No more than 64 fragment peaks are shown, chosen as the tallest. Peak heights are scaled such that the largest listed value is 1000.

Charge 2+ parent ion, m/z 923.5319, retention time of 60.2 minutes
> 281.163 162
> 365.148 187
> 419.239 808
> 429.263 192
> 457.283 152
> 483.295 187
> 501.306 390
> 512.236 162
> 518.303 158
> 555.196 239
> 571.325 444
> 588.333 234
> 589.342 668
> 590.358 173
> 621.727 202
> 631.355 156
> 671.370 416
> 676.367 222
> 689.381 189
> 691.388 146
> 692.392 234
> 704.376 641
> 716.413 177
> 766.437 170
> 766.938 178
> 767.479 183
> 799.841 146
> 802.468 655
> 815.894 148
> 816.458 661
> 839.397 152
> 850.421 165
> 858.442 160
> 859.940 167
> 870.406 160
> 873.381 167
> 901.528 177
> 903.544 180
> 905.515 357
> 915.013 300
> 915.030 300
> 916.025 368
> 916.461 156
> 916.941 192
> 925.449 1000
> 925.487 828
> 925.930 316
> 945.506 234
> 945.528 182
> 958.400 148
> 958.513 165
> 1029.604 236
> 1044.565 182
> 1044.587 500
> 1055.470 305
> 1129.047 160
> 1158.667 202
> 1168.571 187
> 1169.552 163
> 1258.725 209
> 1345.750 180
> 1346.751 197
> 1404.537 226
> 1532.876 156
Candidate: TLTK[Carbamidomethyl]STIVQIDAVPFR
ID confidence: favoured, 75%
Not ruled out: nothing close
Precursor neutral mass: 1845.049 Da
Annotated peaks:
ion	m/z
y3	419.239
b4-H2O	483.295
b4	501.306
y4	518.303
b5	588.333
y5	589.342
b6-H2O	671.370
b6	689.381
y6	704.376
b7	802.468
y14++	816.458
b8	901.528
precursor-NH3++	915.013
y8	945.506
b9	1029.604
y9	1044.587
y11	1258.725
y12	1345.750
y12 13C	1346.751

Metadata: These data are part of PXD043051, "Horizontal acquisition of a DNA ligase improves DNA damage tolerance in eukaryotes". Taxon: Adineta vaga. Recorded for this sample: material: whole animal soluble protein extract. Proteins were subjected to digestion with trypsin. The mass spectrometer used for acquisition was timsTOF Pro.